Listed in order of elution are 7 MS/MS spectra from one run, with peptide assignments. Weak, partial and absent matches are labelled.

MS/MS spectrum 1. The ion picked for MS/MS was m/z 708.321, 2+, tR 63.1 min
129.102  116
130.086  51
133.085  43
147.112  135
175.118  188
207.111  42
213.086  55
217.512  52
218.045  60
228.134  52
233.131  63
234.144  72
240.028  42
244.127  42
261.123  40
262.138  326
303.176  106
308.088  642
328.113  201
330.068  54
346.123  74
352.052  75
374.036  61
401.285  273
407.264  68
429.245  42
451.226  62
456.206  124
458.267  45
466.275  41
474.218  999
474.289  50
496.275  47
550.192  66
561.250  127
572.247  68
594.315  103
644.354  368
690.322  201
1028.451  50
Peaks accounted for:
147.112  y1 +K
244.127  b2 +KD
474.218  b4 +ET
129.102  y1-H2O
130.086  y1-NH3
456.206  b4-H2O
328.113  internal DET-H2O
346.123  internal DET
Sequence: KDETQM[Oxidation]DYLEK
Reliability: very weak
Alternatives: KDVSSSDGSSSGSSK isolated at M+1 - very weak
Another sequence also explains some of the peaks.

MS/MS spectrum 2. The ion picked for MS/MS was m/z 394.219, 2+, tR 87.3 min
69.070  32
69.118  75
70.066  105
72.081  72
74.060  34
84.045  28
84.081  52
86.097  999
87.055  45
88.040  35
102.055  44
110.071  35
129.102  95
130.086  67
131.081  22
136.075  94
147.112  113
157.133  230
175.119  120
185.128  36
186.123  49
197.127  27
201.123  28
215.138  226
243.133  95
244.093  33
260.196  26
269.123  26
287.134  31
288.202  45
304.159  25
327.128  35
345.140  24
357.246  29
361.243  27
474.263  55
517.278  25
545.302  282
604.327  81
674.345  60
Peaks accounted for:
175.119  y1 +R
304.159  y2 +E
474.263  y4 +GI
545.302  y5 +A
674.345  y6 +E
243.133  b2 +IE
287.134  y2-NH3
215.138  a2
84.045  imm. E-H2O
86.097  imm. L/I
102.055  imm. E
Sequence: IEAGIER
Reliability: strong
Alternatives: none found
Modifications: none
From protein: Guanine nucleotide-binding protein subunit gamma (gng7, Q6DGZ5)

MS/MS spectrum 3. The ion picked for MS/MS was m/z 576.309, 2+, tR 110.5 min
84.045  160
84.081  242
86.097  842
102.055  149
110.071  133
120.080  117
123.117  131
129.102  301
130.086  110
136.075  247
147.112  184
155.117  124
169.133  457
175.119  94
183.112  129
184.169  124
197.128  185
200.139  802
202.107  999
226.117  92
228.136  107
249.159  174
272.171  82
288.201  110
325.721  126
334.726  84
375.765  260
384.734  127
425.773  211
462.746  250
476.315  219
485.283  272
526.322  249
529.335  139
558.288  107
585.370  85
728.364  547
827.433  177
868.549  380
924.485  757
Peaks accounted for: no assignments
Sequence: unknown

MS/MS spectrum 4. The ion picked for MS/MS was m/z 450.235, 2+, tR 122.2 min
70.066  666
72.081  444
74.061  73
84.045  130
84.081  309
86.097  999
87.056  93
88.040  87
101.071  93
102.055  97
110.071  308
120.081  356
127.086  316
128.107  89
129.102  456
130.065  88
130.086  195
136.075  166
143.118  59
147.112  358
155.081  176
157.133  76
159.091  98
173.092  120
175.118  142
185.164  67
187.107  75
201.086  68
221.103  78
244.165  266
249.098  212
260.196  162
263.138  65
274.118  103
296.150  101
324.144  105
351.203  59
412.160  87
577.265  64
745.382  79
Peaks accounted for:
147.112  y1 +K
244.165  y2 +P
745.382  y6
155.081  b2 +GP
129.102  y1-H2O
130.086  y1-NH3
127.086  a2
70.066  imm. P
72.081  imm. V
84.045  imm. E-H2O
84.081  imm. K-NH3
102.055  imm. E
159.091  imm. W
Sequence: GPSVEWPK
Reliability: very weak
Alternatives: none found

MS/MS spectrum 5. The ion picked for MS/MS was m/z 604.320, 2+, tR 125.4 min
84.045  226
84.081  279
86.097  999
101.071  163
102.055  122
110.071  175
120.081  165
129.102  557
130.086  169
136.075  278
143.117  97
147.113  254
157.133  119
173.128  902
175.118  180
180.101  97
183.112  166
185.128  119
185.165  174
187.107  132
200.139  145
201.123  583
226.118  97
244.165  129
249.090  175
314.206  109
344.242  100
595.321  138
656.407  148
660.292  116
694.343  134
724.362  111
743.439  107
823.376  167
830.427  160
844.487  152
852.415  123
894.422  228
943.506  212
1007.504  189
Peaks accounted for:
147.113  y1 +K
894.422  y8
1007.504  y9 +L
201.123  b2 +TV
314.206  b3 +L
129.102  y1-H2O
130.086  y1-NH3
183.112  b2-H2O
173.128  a2
595.321  p-H2O^2+
187.107  internal SV
84.045  imm. Q-NH3
84.081  imm. K-NH3
86.097  imm. L/I
101.071  imm. Q
Sequence: TVLQSVSVC[Carbamidomethyl]SK
Reliability: weak
Alternatives: none found

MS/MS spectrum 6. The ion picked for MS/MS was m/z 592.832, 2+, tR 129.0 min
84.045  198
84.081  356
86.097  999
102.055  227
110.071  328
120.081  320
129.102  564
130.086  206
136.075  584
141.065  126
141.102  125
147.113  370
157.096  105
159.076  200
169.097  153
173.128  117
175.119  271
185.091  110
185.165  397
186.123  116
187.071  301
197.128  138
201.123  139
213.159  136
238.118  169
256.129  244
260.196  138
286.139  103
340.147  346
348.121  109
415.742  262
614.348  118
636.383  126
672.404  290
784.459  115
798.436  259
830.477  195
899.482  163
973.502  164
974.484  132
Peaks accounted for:
147.113  y1 +K
260.196  y2 +L
614.348  y5 +PEQ
798.436  y7 +PS
129.102  y1-H2O
130.086  y1-NH3
256.129  b3-H2O
84.045  imm. E-H2O
84.081  imm. K-NH3
86.097  imm. L/I
102.055  imm. E
Sequence: ATTLPSPEQLK
Reliability: moderate
Alternatives: none found

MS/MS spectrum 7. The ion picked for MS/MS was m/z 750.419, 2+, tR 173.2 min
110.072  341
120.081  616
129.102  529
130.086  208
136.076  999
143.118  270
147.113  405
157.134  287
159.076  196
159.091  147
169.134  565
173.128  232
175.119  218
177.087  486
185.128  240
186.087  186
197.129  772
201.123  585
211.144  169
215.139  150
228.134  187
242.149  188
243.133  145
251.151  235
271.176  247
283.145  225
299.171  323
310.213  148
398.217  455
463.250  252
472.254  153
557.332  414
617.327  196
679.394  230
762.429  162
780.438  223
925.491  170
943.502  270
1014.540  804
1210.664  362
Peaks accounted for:
147.113  y1 +K
211.144  b2 +LP
472.254  b4 +NF
129.102  y1-H2O
130.086  y1-NH3
120.081  imm. F
Sequence: LPNFFVRPDLGPK
Reliability: very weak
Alternatives: YGVITNVHVARNR isolated at M+1 - very weak
Another sequence also explains some of the peaks.

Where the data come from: The sample was obtained from Danio rerio. Sample details: material: whole brain homogenate. The protease here was trypsin. Data were collected on Q Exactive.